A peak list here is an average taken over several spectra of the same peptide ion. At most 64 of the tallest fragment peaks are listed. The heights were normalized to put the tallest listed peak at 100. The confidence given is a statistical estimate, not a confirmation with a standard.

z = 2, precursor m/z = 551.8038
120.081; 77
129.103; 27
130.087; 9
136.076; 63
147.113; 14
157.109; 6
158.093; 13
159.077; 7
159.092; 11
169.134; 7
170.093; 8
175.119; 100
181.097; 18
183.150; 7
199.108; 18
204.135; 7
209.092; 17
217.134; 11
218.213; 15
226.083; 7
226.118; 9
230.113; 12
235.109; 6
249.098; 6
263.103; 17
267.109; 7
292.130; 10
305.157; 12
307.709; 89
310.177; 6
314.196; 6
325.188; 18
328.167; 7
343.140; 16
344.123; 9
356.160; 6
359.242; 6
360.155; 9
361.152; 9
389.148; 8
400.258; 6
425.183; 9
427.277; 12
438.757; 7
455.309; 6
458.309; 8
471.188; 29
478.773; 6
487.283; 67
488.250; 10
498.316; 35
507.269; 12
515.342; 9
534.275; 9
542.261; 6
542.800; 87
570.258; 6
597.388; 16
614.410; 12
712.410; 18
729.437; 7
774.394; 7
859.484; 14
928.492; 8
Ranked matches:
- EPFDVALRR (prob. 0.99)
PTMs: none | Elemental formula: C49H79N15O14 | Calculated monoisotopic mass: 1101.5931 Da | Protein: Small ribosomal subunit protein bS21 (rpsU, P68679) | Location: 10-18 | Protein's organism: Escherichia coli | Order not shown by the fragments: A6-R8
Peak labels:
immonium F	120.081
y1-H2O	157.109
y1-NH3	158.093
y1	175.119
a2	199.108
b2-H2O	209.092
internal FD-CO	235.109
internal FD	263.103
y5 2+	307.709
y2-NH3	314.196
b3-H2O	356.160
internal PFD	360.155
y3-NH3	427.277
y7 2+	438.757
b4-H2O	471.188
y8-NH3 2+	478.773
y8 2+	487.283
y4-NH3	498.316
y4	515.342
prec-H2O 2+	542.800
b5-H2O	570.258
y5-NH3	597.388
y5	614.410
y6-NH3	712.410
y6	729.437
y7-NH3	859.484
b8	928.492

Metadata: This sample is of Escherichia coli origin. Dissociation method: HCD.